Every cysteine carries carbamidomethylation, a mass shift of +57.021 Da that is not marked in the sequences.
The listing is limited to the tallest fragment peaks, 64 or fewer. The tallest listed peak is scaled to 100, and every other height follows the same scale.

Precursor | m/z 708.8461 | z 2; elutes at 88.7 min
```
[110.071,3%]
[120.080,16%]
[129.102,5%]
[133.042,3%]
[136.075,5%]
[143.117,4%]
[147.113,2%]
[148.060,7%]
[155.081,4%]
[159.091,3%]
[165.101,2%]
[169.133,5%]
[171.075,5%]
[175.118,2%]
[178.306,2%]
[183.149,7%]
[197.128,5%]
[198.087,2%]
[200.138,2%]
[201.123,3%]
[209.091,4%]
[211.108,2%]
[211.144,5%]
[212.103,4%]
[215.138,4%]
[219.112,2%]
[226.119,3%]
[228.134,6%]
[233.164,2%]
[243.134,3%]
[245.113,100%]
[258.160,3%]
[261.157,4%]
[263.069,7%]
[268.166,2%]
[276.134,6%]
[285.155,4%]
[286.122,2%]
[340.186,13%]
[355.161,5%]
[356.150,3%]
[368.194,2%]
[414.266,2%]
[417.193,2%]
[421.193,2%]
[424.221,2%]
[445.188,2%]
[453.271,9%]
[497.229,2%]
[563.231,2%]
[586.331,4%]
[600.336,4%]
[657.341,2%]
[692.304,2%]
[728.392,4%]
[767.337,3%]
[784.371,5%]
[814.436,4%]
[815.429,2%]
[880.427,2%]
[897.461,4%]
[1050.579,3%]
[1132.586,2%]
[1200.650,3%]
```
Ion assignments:
ion	m/z
y1+	148.060
y2+	245.113
b2+	228.134
b3+	285.155
b4+	445.188
b7+	784.371
y3-H2O+	355.161
b2-NH3+	211.108
b7-NH3+	767.337
b8-NH3+	880.427
a2+	200.138
a4+	417.193
PI-CO internal	183.149
PI internal	211.144
IE-CO internal	215.138
QP internal	226.119
LF-CO internal	233.164
IE internal	243.134
LF internal	261.157
FQ internal	276.134
PIE internal	340.186
PIEL internal	453.271
PIELF internal	600.336
PIELFQ internal	728.392
imm F	120.080
imm C(cam)	133.042
Candidate: LNGCPIELFQPE
Certainty: secure, 99%
Modified residues: only the fixed ones
Chemical formula: C63H97N15O20S
Theoretical neutral mass: 1415.6755 Da
Mass error: +1.5 ppm
Bond coverage: 6 of 11
Measured neutral mass: 1415.678 Da
Peptide ends: one end was not made by the enzyme

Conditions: Source species: Arabidopsis thaliana. Protein cleavage by trypsin. Spectra were recorded on Orbitrap Fusion Lumos using HCD fragmentation.